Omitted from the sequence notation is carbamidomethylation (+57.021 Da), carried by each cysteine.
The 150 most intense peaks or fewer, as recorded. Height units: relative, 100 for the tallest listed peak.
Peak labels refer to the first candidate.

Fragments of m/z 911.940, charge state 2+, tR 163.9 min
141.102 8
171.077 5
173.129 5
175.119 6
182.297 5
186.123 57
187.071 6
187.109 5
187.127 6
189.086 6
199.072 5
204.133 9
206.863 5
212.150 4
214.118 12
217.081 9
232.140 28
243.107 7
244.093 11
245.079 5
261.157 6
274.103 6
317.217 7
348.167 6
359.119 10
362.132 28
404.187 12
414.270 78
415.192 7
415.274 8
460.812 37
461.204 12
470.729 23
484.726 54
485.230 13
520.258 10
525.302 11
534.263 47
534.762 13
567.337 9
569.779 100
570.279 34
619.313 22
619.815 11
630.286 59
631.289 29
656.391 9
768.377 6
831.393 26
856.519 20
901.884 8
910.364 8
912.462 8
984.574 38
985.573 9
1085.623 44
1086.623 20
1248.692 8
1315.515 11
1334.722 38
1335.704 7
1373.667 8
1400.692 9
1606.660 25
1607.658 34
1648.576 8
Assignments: 204.133 y2 +KG; 317.217 y3 +L; 414.270 y4 +P; 656.391 y6 +IE; 856.519 y8 +TV; 984.574 y10 +GA; 1085.623 y11 +T; 1248.692 y12 +Y; 217.081 b2 +SE; 274.103 b3 +G; 186.123 y2-H2O; 187.109 y2-NH3; 525.302 y5-H2O; 199.072 b2-H2O; 189.086 a2; 244.093 int. EGG; 359.119 int. GGED; 187.127 y2-H2O 13C; 415.274 y4 13C; 985.573 y10 13C; 1086.623 y11 13C
Interpretation: SEGGEDYTGATVIEPLKG, probability 0.99
Mods: none
Calculated monoisotopic mass: 1821.8632 Da
Intensity explained: 31%
Cleavages seen: 10 of 17

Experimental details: The biological material was derived from Homo sapiens. SILAC arginine labelling, urea lysis, 1:1 mixing, Lys-C and trypsin digestion, HILIC peptide fractionation, nano reversed-phase C18 50 cm column LC-MS/MS on a Q Exactive, Top10 data-dependent acquisition. Sample details: strain: U2OS; material: whole cell lysate; method: SILAC (light vs heavy arginine), Q Exactive Top10 DDA. Note that fragmentation was by HCD.